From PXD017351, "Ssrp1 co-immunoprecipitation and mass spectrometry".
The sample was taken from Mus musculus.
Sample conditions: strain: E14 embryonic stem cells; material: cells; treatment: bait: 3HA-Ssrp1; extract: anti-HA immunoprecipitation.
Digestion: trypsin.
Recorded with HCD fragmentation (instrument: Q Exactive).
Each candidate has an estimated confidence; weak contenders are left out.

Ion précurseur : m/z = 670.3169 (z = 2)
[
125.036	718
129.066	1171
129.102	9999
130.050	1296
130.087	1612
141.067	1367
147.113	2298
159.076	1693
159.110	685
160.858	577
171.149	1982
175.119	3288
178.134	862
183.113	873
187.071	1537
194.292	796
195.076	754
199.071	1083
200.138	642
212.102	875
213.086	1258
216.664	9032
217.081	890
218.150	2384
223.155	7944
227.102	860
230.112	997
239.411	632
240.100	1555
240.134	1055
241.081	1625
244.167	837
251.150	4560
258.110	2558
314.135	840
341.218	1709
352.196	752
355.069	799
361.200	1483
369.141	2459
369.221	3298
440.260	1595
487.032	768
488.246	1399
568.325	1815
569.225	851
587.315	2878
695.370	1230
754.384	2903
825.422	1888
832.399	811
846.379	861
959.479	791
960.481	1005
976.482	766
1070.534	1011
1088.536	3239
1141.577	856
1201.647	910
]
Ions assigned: y1 = 175.119 | y3 = 369.221 | y4 = 440.260 | y6 = 568.325 | y8 = 754.384 | y9 = 825.422 | b2 = 258.110 | y3-NH3 = 352.196 | b2-H2O = 240.100 | b2-NH3 = 241.081 | b3-NH3 = 369.141 | b5-NH3 = 569.225 | a2 = 230.112 | int AAP = 240.134
Best hit: QEQEAGEGAAPPR, 99%
Error: +2.1 ppm; Intensity explained: 25%; Cleavages seen: 7 of 12; Source protein: F-box only protein 31 (Fbxo31, Q3TQF0); Residues: 365-377; Observed mass: 1338.619 Da